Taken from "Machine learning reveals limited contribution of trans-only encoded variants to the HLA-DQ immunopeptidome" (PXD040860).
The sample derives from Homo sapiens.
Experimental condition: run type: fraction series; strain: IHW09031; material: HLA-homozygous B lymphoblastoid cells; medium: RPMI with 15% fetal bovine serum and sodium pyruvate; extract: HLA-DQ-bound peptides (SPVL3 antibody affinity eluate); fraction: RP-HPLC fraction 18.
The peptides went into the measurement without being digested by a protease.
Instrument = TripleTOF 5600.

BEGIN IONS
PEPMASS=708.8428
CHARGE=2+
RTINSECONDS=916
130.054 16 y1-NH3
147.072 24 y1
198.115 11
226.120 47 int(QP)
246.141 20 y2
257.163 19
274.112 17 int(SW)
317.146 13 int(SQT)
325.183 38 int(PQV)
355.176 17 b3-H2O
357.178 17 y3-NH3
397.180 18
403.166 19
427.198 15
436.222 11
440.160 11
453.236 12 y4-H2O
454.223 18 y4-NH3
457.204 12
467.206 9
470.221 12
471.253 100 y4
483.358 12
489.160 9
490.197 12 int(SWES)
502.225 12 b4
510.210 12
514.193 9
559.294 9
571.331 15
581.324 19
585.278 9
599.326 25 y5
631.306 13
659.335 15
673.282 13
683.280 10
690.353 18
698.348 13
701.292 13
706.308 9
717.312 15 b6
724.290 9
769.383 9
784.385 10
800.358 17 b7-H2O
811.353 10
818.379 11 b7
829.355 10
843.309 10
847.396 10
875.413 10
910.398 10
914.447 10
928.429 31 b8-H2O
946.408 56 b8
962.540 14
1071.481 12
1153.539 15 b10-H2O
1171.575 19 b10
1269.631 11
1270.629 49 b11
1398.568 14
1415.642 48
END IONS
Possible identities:
  VSWESQTQPQVQ | 0.99
Modifications: none
Elemental formula: C61H93N17O22
Calculated mass: 1415.6681 Da
Error: +2.1 ppm
Intensity explained: 53%
Backbone bonds with an ion: 6 of 11
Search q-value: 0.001
Source protein: Syntaxin-7 (STX7, O15400)
Taxon: Homo sapiens
Precursor neutral mass: 1415.671 Da
Order taken from the database: V1-E4, S5-Q6, P9-Q10